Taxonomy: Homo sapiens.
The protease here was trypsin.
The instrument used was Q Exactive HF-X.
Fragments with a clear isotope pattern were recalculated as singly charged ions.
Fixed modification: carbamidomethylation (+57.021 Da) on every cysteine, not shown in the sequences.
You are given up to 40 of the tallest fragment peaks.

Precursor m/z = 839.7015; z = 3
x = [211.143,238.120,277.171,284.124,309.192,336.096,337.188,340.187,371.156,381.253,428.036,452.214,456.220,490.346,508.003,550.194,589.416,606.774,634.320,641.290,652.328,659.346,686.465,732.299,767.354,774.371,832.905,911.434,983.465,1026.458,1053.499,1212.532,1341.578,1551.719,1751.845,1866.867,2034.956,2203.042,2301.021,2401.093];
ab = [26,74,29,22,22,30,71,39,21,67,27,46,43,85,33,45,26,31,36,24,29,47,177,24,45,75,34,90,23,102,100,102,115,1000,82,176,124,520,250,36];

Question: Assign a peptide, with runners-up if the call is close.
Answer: DTPAS(+79.97)VDSIPLEWDHDYDLSR(+6.02)
Match probability: 0.85
Close rivals: DT(+79.97)PASVDSIPLEWDHDYDLSR(+6.02) (0.15)
Too few site-determining ions to place the modification firmly.

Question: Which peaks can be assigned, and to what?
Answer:
381.25 y3
659.35 y5
774.37 y6
911.43 y7
456.22 y7^2
1026.46 y8
1212.53 y9
606.77 y9^2
1341.58 y10
1551.72 y12
832.91 y13^2
1751.85 y14
1866.87 y15
983.47 y16^2
2301.02 y19
767.35 y12-18^2
2034.96 y17-98
1053.50 y18-98^2
2203.04 y19-98
211.14 internal IP
336.10 internal PAS(+79.97)
340.19 internal PLE
550.19 internal PAS(+79.97)VD
641.29 internal PLEWD

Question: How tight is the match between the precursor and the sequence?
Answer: The computed m/z is 839.7019; the error is therefore -0.5 ppm.

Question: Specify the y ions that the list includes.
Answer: y3, y5, y6, y7, y8, y9, y10, y12, y13, y14, y15, y16 and y19.